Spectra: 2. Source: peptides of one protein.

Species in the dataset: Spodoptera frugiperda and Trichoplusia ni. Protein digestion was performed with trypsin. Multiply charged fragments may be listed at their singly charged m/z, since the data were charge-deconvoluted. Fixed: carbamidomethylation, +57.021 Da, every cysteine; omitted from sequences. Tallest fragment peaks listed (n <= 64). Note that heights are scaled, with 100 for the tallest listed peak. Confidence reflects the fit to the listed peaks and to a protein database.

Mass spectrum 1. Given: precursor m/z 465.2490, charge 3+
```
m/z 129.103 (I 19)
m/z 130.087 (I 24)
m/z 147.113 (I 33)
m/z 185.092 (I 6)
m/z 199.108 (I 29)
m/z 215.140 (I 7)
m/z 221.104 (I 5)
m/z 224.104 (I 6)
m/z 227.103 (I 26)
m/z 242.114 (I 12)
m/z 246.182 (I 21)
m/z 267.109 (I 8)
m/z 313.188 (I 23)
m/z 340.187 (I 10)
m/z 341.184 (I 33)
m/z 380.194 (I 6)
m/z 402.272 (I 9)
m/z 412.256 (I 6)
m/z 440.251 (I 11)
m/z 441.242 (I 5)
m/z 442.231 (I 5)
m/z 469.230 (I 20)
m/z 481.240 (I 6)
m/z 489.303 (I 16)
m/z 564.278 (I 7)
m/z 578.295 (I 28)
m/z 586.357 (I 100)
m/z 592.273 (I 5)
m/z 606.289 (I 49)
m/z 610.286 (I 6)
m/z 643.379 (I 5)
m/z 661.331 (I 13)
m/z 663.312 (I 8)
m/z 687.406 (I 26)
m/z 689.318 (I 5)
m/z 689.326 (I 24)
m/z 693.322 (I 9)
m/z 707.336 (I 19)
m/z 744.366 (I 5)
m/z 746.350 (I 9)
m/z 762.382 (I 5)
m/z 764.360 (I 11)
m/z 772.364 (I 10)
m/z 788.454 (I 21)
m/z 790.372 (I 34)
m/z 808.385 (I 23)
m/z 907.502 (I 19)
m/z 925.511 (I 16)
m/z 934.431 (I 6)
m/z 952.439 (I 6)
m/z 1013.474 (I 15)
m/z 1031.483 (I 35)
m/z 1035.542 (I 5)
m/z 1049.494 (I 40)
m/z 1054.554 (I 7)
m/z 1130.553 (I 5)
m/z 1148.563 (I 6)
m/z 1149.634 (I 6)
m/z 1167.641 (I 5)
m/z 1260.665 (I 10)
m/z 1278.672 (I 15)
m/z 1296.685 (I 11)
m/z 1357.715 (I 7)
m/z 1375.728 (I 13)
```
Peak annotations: 147.113 [y1 +K], 246.182 [y2 +V], 402.272 [y4 +GV], 489.303 [y5 +S], 586.357 [y6 +P], 687.406 [y7 +T], 788.454 [y8 +T], 925.511 [y9 +H], 1054.554 [y10 +E], 1167.641 [y11 +I], 1296.685 [y12 +E], 227.103 [b2 +PE], 340.187 [b3 +I], 469.230 [b4 +E], 606.289 [b5 +H], 707.336 [b6 +T], 808.385 [b7 +T], 1049.494 [b10 +PSG], 1148.563 [b11 +V], 129.103 [y1-H2O], 130.087 [y1-NH3], 907.502 [y9-H2O], 1149.634 [y11-H2O], 1278.672 [y12-H2O], 689.326 [b6-H2O], 790.372 [b7-H2O], 1031.483 [b10-H2O], 1130.553 [b11-H2O], 199.108 [a2], 578.295 [a5], 185.092 [PS internal], 224.104 [PSG-H2O internal], 242.114 [PSG internal], 267.109 [EH internal], 341.184 [PSGV internal], 380.194 [IEH internal], 440.251 [PSGVV internal], 481.240 [IEHT internal]
Assignment: PEIEHTTPSGVVK, 99%

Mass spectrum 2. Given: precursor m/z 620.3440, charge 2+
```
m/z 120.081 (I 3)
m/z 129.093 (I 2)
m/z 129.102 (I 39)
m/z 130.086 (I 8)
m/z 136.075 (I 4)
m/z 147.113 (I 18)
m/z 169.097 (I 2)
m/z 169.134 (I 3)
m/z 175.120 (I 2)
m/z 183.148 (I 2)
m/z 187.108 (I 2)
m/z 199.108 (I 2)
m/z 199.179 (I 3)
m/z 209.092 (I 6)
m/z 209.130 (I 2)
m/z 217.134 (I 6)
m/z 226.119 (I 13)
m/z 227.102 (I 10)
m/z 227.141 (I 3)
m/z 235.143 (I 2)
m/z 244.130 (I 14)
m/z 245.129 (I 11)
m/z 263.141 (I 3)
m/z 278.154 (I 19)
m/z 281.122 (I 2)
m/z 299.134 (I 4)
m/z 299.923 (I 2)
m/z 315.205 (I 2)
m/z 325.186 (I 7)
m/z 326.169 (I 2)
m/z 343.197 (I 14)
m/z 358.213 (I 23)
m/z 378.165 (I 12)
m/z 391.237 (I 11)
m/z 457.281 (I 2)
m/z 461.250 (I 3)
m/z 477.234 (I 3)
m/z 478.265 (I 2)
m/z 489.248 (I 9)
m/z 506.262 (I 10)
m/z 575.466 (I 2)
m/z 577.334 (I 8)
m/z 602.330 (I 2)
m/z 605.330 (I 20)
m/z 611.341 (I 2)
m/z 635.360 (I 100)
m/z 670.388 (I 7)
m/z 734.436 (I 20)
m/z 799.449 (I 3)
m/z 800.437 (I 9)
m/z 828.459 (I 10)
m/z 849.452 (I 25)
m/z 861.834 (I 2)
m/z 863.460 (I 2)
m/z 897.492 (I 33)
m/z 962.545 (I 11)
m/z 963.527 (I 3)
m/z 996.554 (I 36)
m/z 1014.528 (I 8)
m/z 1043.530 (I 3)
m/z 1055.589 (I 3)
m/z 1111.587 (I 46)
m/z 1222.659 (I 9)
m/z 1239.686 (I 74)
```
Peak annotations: 147.113 [y1 +K], 278.154 [y2 +M], 391.237 [y3 +L], 635.360 [y5 +PF], 897.492 [y7 +YV], 996.554 [y8 +V], 1111.587 [y9 +D], 244.130 [b2 +KD], 343.197 [b3 +V], 506.262 [b4 +Y], 605.330 [b5 +V], 849.452 [b7 +PF], 962.545 [b8 +L], 129.102 [y1-H2O], 130.086 [y1-NH3], 226.119 [b2-H2O], 227.102 [b2-NH3], 325.186 [b3-H2O], 326.169 [b3-NH3], 315.205 [a3], 478.265 [a4], 577.334 [a5], 611.341 [prec-H2O++], 1239.686 [prec], 217.134 [PF-CO internal], 235.143 [VY-CO internal], 245.129 [PF internal], 263.141 [VY internal], 358.213 [PFL internal], 378.165 [DVY internal], 457.281 [VPFL internal], 477.234 [DVYV internal], 120.081 [immonium F], 136.075 [immonium Y]
Assignment: KDVYVPFLMK, 99%

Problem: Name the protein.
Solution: NPC intracellular cholesterol transporter 1 isoform X1 (LOC113497190, A0A7E5VWB4, Trichoplusia ni).

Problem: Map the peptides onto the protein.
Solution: PEIEHTTPSGVVK (454-466), KDVYVPFLMK (855-864).

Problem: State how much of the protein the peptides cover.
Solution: They cover 2% of the protein, 23 of its 1338 residues.